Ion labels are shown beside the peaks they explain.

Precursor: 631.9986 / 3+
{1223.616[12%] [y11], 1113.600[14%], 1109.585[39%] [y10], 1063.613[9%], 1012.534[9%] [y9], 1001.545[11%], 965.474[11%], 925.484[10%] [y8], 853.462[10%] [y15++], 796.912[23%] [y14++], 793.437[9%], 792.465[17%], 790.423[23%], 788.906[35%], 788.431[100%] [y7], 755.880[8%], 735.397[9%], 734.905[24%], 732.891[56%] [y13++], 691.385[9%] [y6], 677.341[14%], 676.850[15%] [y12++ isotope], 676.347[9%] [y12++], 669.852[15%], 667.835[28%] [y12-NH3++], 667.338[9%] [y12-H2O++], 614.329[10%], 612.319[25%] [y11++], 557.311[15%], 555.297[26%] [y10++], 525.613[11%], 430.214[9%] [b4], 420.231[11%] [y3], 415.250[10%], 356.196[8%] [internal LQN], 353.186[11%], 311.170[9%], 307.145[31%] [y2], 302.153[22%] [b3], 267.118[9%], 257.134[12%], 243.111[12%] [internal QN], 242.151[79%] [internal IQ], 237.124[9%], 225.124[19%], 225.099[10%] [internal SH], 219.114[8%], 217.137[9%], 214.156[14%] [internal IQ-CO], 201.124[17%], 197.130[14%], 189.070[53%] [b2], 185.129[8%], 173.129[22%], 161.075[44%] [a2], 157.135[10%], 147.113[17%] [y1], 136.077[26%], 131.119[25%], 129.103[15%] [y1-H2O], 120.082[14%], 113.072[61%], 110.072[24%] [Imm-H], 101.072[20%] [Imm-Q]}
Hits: {"GMIQLQNPSHPTGLLC(cam)K": "99%"}
Modified residues: carbamidomethylation on C16; Precursor error: +7.3 ppm; Cleavages seen: 13 of 16; From protein: Zinc finger and BTB domain-containing protein 16 (ZBTB16, Q05516); Location: 7-23; Protein's organism: Homo sapiens; Order not fixed by the main ion series: G1-M2, T12-L14

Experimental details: In terms of species, the sample is from Homo sapiens. Sample details: extract: whole proteome; method: triplex SILAC (light/medium/heavy), basic reversed-phase fractionation, Q Exactive; silac mix: light DMSO, medium lenalidomide 1 uM, heavy lenalidomide 10 uM; fraction: 15. Peptides were fragmented with HCD.